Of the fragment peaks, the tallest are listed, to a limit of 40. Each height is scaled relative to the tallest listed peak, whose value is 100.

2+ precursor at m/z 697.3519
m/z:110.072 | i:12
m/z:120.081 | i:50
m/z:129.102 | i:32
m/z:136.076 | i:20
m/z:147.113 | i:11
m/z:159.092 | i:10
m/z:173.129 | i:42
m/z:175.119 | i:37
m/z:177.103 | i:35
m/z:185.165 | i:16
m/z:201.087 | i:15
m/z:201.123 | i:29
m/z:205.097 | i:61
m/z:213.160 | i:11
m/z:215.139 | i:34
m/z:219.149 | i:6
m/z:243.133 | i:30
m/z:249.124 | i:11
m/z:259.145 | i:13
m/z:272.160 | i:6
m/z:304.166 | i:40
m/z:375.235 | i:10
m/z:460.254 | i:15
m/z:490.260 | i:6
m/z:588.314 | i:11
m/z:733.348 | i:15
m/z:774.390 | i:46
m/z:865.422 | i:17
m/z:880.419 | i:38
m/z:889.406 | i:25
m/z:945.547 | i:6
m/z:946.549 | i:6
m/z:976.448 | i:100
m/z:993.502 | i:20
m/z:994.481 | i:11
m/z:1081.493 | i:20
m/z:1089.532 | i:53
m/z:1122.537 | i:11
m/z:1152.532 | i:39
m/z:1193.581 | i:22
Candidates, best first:
  SIAEIFQDDLSR - 99%
Modified residues: none
Molecular formula: C60H96N16O22
Intensity explained: 29%
Taxon: Solanum lycopersicum
Identified fragments: 120.081 (immonium F), 173.129 (a2), 880.419 (y7), 175.119 (y1), 201.123 (b2), 1193.581 (y10), 993.502 (y8), 733.348 (y6), 1122.537 (y9), 375.235 (y3), 490.260 (y4), 272.160 (b3)
Likely interfering peptide: GFVISDWQGIDR, charge 2, m/z 696.85; its peaks: 205.097 (b2), 304.166 (b3), 460.254 (y4), 588.314 (y5), 774.390 (y6), 976.448 (y8), 1089.532 (y9)

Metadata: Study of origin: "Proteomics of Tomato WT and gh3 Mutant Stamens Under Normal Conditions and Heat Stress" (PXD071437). The sample material stems from Solanum lycopersicum. Experimental condition: strain: Micro-Tom; material: stamens from 10 mm floral buds. Cleavage enzyme: trypsin. The instrument in this experiment was Q Exactive.